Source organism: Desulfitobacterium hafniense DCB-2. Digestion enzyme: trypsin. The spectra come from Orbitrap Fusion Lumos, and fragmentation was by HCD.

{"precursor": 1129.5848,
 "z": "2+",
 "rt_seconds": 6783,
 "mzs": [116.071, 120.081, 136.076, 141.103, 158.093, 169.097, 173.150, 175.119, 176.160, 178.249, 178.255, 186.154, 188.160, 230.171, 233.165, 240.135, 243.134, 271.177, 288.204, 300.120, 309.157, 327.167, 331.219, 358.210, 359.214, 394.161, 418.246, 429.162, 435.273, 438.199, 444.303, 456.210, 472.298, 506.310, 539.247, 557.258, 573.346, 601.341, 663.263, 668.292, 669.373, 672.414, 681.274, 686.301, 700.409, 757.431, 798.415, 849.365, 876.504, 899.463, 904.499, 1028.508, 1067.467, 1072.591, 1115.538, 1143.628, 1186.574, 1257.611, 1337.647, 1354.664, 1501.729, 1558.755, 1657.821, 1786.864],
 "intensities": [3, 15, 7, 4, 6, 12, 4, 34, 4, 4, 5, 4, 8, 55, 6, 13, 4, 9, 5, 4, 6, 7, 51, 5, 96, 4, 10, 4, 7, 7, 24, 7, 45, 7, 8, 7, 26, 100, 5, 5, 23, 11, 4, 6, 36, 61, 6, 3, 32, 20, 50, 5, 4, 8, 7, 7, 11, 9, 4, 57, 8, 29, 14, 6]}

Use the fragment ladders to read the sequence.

Precursor (2+) at m/z 1129.5848: neutral mass 2257.155 Da.

y series, C-terminal end first, starting from the mass of water plus a proton (19.018):
y1 175.119: +156.101 = R
y2 288.204: +113.085 = L/I
y3 435.273: +147.069 = F
y4 506.310: +71.037 = A
y5 669.373: +163.063 = Y
y6 798.415: +129.042 = E
y7 899.463: +101.048 = T
y8 1028.508: +129.045 = E
y9 1115.538: +87.030 = S
y10 1186.574: +71.036 = A
y11 1257.611: +71.037 = A
y12 1354.664: +97.053 = P
y13 1501.729: +147.065 = F
y14 1558.755: +57.026 = G
y15 1657.821: +99.066 = V
y16 1786.864: +129.043 = E
Spacing between the final y ion and MH+: 471.30 = a gap that fits E + L/I, after taking off the terminal +229.16 (order open)

b ladder, read from the N-terminal end, beginning with a proton (1.007):
b1 359.214: +358.207 = E with the terminal +229.16
b2 472.298: +113.084 = L/I
b3 601.341: +129.043 = E
b4 700.409: +99.068 = V
b5 757.431: +57.022 = G
b6 904.499: +147.068 = F
b8 1072.591: +168.092 = a gap that fits A + P (order open)
b9 1143.628: +71.037 = A

We match the spectrum to (+229.16)-EIEVGFPAASETEYAFLR, calculated mass 2257.147 Da. Telling L from I takes more than these masses.

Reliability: 0.99
Peak assignments: 601.341 -> b3, 359.214 -> b1, 757.431 -> b5, 1354.664 -> y12, 230.171 -> intact tag, 331.219 -> a1, 904.499 -> b6, 472.298 -> b2, 700.409 -> b4, 175.119 -> y1, 876.504 -> a6, 1558.755 -> y14, 573.346 -> a3, 444.303 -> a2, 669.373 -> y5, 899.463 -> y7, 120.081 -> immonium F, 1657.821 -> y15, 240.135 -> internal PAA, 169.097 -> internal PA, 1186.574 -> y10, 672.414 -> a4, 418.246 -> y3-NH3, 1257.611 -> y11, 271.177 -> y2-NH3, 1072.591 -> b8, 1501.729 -> y13, 327.167 -> internal PAAS, 1115.538 -> y9, 506.310 -> y4, 1143.628 -> b9, 456.210 -> internal PAASE, 557.258 -> internal PAASET, 435.273 -> y3, 136.076 -> immonium Y, 798.415 -> y6, 1786.864 -> y16, 158.093 -> y1-NH3, 288.204 -> y2, 1028.508 -> y8, 141.103 -> internal PA-CO, 394.161 -> internal TEY, 243.134 -> internal IE, 1337.647 -> y12-NH3